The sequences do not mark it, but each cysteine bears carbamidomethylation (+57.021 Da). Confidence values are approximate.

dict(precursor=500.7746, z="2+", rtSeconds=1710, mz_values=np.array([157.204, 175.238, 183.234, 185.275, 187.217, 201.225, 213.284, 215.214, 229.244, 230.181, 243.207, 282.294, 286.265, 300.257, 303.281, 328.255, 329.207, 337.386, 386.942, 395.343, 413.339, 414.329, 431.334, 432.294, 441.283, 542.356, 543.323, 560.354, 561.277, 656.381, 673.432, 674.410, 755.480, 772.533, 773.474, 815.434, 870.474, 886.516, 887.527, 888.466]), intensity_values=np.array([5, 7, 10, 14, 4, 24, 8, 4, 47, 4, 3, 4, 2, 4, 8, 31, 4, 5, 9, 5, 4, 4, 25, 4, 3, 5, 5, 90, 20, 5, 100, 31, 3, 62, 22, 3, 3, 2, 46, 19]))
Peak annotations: nothing assigned
Assignment: LDVLEQQR (prob. 60%)
Measured neutral mass: 999.535 Da

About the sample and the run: Precursor fragmentation: HCD. Origin: chemical peptide synthesis.